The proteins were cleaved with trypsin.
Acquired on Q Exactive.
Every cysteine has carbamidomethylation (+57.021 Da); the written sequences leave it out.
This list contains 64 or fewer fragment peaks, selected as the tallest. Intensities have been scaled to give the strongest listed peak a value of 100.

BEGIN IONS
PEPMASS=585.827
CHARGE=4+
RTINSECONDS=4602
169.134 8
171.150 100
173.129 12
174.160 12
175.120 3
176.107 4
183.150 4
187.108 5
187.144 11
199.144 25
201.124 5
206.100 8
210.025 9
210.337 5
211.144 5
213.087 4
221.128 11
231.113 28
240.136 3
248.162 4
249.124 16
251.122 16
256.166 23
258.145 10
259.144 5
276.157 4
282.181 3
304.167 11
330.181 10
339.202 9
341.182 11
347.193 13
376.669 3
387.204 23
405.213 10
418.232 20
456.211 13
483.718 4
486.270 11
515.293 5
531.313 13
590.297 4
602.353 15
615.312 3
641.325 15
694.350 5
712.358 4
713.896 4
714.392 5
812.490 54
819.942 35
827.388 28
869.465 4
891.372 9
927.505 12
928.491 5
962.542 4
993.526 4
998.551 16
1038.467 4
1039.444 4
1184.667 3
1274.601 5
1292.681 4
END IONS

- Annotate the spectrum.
  276.157 (y2) | 347.193 (y3) | 418.232 (y4) | 531.313 (y5) | 602.353 (y6) | 812.490 (y8) | 927.505 (y9) | 998.551 (y10) | 713.896 (y14^2+) | 819.942 (y16^2+) | 869.465 (y17^2+) | 993.526 (y19^2+) | 199.144 (b2) | 256.166 (b3) | 258.145 (y2-H2O) | 641.325 (y13-NH3^2+) | 171.150 (a2) | 173.129 (internal TV-CO) | 183.150 (internal PL-CO) | 201.124 (internal TV) | 211.144 (internal PL) | 213.087 (internal PD) | 221.128 (internal FT-CO) | 231.113 (internal FT-H2O) | 249.124 (internal FT) | 282.181 (internal PLA) | 304.167 (internal GVF) | 341.182 (internal PDK) | 405.213 (internal GVFT) | 456.211 (internal PDKD) | 714.392 (y14^2+ isotope)

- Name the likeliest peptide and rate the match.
  VVGVFTVPDKDGKADPLALAAEK [high, 99%]